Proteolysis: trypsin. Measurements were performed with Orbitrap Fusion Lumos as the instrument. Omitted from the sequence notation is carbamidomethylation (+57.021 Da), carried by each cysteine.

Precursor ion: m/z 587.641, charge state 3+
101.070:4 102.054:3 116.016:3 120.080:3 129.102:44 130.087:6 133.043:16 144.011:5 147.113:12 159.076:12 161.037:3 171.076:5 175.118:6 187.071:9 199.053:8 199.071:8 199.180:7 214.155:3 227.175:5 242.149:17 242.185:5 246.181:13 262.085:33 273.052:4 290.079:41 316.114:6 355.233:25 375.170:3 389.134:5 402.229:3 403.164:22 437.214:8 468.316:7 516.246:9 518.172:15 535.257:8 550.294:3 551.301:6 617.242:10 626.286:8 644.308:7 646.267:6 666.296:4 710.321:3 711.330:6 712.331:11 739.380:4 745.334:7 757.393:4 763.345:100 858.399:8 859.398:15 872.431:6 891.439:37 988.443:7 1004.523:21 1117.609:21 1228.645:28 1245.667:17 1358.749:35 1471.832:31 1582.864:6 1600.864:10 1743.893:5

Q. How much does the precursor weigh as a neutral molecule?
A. Multiplying (m/z − 1.00728) by 3 gives a neutral mass of 1759.901 Da.

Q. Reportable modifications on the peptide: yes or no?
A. Modifications to report: none.

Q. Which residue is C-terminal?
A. Lysine, K.

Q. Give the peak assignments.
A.
147.113 → y1
246.181 → y2
535.257 → y4
666.296 → y5
763.345 → y6
891.439 → y7
1004.523 → y8
1117.609 → y9
1245.667 → y10
1358.749 → y11
1471.832 → y12
1600.864 → y13
290.079 → b2
403.164 → b3
516.246 → b4
644.308 → b5
757.393 → b6
129.102 → y1-H2O
130.087 → y1-NH3
745.334 → y6-H2O
437.214 → y7-H2O^2+
1228.645 → y10-NH3
1582.864 → y13-H2O
739.380 → b6-H2O
133.043 → a1
262.085 → a2
375.170 → a3
199.180 → IL-CO internal
214.155 → LQ-CO internal
227.175 → IL internal
242.149 → LQ internal
242.185 → LK internal
355.233 → ILQ internal
468.316 → ILQL internal
518.172 → PMCE internal
617.242 → PMCEV internal
101.070 → Q immonium
102.054 → E immonium

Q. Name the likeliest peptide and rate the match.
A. CEILQLLKPMCEVK
Reliability: 0.99
Also possible: none close

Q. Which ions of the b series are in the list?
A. b2, b3, b4, b5 and b6.